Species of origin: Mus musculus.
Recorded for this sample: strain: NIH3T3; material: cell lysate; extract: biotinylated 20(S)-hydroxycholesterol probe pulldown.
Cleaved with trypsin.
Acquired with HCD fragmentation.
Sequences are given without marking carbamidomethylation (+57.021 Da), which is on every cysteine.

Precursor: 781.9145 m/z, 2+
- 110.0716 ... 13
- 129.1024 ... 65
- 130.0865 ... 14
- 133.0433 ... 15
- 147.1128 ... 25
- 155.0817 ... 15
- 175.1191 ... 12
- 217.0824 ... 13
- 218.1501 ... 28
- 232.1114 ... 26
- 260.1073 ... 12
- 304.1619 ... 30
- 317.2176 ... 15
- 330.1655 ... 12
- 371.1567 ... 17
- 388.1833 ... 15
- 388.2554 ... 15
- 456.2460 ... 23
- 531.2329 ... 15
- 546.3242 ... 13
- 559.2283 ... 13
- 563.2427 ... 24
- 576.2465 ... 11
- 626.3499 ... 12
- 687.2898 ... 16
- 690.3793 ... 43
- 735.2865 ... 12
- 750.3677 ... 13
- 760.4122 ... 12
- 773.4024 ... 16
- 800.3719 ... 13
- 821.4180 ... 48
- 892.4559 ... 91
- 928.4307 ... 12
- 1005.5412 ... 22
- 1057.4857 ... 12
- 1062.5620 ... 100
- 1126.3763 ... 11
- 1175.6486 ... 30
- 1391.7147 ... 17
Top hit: [Carbamyl]-KSEIGIAMGSGTAVAK - 0.85
Formula: C65H115N19O23S | Cleavages seen: 12 of 15 | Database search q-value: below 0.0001
Labelled peaks: y1 = 147.1128; y2 = 218.1501; y3 = 317.2176; y4 = 388.2554; y6 = 546.3242; y8 = 690.3793; y9 = 821.4180; y10 = 892.4559; y11 = 1005.5412; y12 = 1062.5620; y13 = 1175.6486; y15 = 1391.7147; b3 = 388.1833; y1-H2O = 129.1024; y1-NH3 = 130.0865; b3-NH3 = 371.1567; p-NH3 2+ = 773.4024; int. SE = 217.0824; int. AMG = 260.1073; int. SEI = 330.1655